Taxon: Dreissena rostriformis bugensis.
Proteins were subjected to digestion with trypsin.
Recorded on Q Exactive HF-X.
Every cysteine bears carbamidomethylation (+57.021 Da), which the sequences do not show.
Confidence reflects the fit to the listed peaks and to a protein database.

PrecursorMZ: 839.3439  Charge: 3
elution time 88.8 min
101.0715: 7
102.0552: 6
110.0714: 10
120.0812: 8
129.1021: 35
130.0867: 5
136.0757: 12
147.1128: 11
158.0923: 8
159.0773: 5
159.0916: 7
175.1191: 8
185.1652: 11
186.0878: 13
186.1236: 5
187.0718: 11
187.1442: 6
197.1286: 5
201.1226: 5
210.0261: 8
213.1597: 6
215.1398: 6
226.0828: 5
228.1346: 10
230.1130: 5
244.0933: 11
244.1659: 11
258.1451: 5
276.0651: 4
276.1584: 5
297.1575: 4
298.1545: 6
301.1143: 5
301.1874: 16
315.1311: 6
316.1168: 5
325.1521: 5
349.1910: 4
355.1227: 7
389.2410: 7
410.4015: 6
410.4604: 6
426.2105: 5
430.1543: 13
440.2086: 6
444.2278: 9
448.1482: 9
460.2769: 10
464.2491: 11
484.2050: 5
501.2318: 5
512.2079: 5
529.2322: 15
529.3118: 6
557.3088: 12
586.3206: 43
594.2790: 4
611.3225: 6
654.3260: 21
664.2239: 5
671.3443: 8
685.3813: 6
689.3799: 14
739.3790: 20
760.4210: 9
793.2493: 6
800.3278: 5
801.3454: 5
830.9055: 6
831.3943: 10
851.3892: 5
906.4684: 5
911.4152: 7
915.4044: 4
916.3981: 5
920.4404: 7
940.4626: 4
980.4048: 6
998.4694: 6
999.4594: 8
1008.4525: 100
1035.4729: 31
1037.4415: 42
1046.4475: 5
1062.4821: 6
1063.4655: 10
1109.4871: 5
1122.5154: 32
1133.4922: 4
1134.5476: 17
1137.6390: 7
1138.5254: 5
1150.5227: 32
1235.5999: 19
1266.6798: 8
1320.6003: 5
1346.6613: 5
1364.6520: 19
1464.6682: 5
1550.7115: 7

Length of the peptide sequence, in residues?
Residues: 22.

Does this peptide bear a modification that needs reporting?
Yes, namely oxidation on M4 and oxidation on M8.

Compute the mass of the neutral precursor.
2515.010 Da, i.e. (m/z − 1.00728) × 3.

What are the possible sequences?
NADM(+15.99)SEEM(+15.99)QQDAVDCATQALEK
Reliability: almost certain, 99%
Alternative assignments: none

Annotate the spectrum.
129.1021: y1-H2O, 1035.4729: y9, 1134.5476: y10, 689.3799: y6, 186.0878: b2, 147.1128: y1, 460.2769: y4, 448.1482: b4, 760.4210: y7, 158.0923: a2, 920.4404: y8, 101.0715: immonium Q, 389.2410: y3, 102.0552: immonium E, 130.0867: y1-NH3, 1320.6003: y12, 258.1451: y2-H2O, 664.2239: b6, 301.1143: b3, 276.1584: y2, 594.2790: y11-H2O^2
Probable second peptide in the scan: KWELNPGDGAFYGPK (2+), giving 244.1659: y2, 301.1874: y3, 444.2278: b3, 464.2491: y4, 557.3088: b4, 611.3225: y5, 739.3790: y7, 1122.5154: y11, 1235.5999: y12, 1364.6520: y13